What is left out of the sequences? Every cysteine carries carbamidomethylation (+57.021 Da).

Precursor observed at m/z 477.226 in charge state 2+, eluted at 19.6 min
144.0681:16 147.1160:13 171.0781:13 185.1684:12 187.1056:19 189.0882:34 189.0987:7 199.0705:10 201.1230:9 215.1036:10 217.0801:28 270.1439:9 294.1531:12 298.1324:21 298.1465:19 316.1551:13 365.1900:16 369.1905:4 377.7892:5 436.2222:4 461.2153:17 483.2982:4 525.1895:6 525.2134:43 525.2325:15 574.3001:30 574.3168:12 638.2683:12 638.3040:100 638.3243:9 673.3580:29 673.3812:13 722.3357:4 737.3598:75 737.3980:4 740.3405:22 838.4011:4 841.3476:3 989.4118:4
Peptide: DTVICAM[Oxidation]K [high, 99%]
Explained intensity: 56%
Bond coverage: 7 of 7
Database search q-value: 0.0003
Fragment ions: 147.1160 (y(1)); 294.1531 (y(2)); 365.1900 (y(3)); 525.2134 (y(4)); 638.3040 (y(5)); 737.3598 (y(6)); 369.1905 (y(6)(2+)); 838.4011 (y(7)); 217.0801 (b(2)); 316.1551 (b(3)); 199.0705 (b(2)-18); 298.1465 (b(3)-18); 189.0882 (a(2)); 201.1230 (TV internal)

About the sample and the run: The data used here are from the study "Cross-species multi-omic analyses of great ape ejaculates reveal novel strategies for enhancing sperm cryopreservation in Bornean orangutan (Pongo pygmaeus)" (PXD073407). Organisms in this study: Pan troglodytes and Pongo pygmaeus. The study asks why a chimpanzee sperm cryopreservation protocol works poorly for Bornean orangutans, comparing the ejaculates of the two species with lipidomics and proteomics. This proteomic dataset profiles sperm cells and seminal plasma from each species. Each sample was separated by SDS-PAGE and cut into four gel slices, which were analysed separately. Cleaved with trypsin. The experiment used Orbitrap Fusion as its mass spectrometer.